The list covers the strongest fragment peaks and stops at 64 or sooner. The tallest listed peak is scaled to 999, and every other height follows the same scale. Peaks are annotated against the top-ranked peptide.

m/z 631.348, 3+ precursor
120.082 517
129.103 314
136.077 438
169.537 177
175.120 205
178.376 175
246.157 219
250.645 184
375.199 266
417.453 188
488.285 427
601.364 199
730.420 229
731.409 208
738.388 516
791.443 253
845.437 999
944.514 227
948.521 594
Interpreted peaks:
  175.120 y1 +R
  246.157 y2 +A
  375.199 y3 +E
  488.285 y4 +L
  601.364 y5 +L
  730.420 y6 +E
  845.437 y7 +D
  944.514 y8 +V
  738.388 b6
  948.521 b8 +PL
  120.082 imm(F)
  136.077 imm(Y)
Call: GIFKEYPLVDELLEAR, almost certain, 99%
Modifications: none; Explained intensity: 76%; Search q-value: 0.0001; Protein: Looped-hinge helix DNA binding domain-containing protein, AbrB family (SAMN02745219_03462, A0A1M6MK53); Residues the ladder does not order: G1-Y6, P7-L8

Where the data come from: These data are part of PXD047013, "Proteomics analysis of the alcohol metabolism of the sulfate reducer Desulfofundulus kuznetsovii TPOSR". Sample organism: Desulfofundulus sp. TPOSR. Sample conditions: strain: TPOSR (DSM 110707); genome: GCF_011393055.1; material: cells; treatment: lactate (20 mM) as electron donor; time: mid-exponential phase. Cleaved with trypsin. For these measurements the instrument was Orbitrap Exploris 480 and fragmentation was done by HCD.